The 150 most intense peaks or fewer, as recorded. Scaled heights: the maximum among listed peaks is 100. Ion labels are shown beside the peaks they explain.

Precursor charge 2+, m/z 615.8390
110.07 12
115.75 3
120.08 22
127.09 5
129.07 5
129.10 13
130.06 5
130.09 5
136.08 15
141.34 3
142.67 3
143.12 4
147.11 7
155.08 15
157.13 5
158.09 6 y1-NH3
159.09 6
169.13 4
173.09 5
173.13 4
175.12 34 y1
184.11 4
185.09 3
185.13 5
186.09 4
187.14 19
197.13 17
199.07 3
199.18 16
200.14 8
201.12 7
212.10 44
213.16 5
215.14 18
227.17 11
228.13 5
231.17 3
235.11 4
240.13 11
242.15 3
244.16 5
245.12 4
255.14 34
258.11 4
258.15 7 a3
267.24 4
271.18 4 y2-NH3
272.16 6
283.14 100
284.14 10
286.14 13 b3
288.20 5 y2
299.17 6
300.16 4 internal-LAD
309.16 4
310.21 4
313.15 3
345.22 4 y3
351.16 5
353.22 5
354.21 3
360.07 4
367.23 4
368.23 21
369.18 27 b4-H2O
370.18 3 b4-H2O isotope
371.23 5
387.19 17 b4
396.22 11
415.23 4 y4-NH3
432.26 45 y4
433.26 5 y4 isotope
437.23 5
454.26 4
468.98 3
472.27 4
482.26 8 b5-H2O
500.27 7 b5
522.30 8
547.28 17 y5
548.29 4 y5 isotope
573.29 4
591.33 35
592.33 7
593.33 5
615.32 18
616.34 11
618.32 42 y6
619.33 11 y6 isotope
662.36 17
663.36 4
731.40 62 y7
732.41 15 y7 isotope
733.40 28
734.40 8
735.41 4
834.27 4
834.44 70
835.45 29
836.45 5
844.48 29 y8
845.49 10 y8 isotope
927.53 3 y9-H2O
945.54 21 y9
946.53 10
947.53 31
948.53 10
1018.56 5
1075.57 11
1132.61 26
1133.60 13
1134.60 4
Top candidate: GDITLLADSGIR (confidence 0.99)
Error: +1.5 ppm; Intensity explained: 30%; Bond coverage: 9 of 11; Precursor neutral mass: 1229.663 Da; Order taken from the database: G1-I3

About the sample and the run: Digestion protease: trypsin. Instrument: Q Exactive (fragmentation by HCD).